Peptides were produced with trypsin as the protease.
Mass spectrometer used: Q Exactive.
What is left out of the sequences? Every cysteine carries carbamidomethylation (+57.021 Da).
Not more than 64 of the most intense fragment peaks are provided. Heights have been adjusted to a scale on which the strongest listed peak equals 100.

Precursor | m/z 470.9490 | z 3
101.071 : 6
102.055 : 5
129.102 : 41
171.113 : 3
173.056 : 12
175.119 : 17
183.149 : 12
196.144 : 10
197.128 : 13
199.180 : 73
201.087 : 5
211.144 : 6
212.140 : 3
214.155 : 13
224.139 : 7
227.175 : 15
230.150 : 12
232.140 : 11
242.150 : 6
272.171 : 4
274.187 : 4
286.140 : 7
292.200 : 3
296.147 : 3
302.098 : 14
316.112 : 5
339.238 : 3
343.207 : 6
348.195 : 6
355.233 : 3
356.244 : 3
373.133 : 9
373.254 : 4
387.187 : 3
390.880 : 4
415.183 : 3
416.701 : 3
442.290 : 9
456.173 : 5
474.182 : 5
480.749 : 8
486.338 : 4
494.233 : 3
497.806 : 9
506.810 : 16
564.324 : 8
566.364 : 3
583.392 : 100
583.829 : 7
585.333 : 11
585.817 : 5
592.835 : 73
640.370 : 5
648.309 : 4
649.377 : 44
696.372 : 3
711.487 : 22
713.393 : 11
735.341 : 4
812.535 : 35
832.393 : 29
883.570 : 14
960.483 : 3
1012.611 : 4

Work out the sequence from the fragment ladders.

Converting the precursor at m/z 470.9490 (3+) to neutral mass gives 1409.825 Da.

y ions in order from the C-terminus, measured from water plus a proton (19.018):
y1 175.119: +156.101 = R
y2 274.187: +99.068 = V
y3 373.254: +99.067 = V
y4 486.338: +113.084 = L/I
y5 583.392: +97.054 = P
y6 711.487: +128.095 = K
y7 812.535: +101.048 = T
y8 883.570: +71.035 = A
y9 1012.611: +129.041 = E
From the end of the y ladder to the whole peptide (MH+): 398.22 = an unread stretch

Reading, N- to C-terminus: [398.22 Da]EATKPLVVR (unresolved stretches are given as masses). L = Leu or Ile.

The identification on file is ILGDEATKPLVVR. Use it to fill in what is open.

ILGD weighs 398.217, for the gap of 398.22.
Whole peptide: calculated 1409.824 Da, measured 1409.825.

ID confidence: 0.99
Marked peaks:
m/z 102.055: E immonium
m/z 171.113: int(LG)
m/z 173.056: int(GD)
m/z 175.119: y1
m/z 183.149: int(PL-CO)
m/z 199.180: a2
m/z 201.087: int(EA)
m/z 211.144: int(PL)
m/z 212.140: int(TK-H2O)
m/z 227.175: b2
m/z 230.150: int(TK)
m/z 274.187: y2
m/z 286.140: int(LGD)
m/z 292.200: y5 2+
m/z 302.098: int(GDE)
m/z 316.112: int(DEA)
m/z 339.238: int(KPL)
m/z 356.244: y6 2+
m/z 373.133: int(GDEA)
m/z 373.254: y3
m/z 415.183: int(LGDE)
m/z 442.290: y8 2+
m/z 486.338: y4
m/z 497.806: y9-H2O 2+
m/z 506.810: y9 2+
m/z 564.324: y10 2+
m/z 566.364: y5-NH3
m/z 583.392: y5
m/z 583.829: y11-H2O 2+
m/z 592.835: y11 2+
m/z 640.370: y12-H2O 2+
m/z 649.377: y12 2+
m/z 711.487: y6
m/z 812.535: y7
m/z 883.570: y8
m/z 1012.611: y9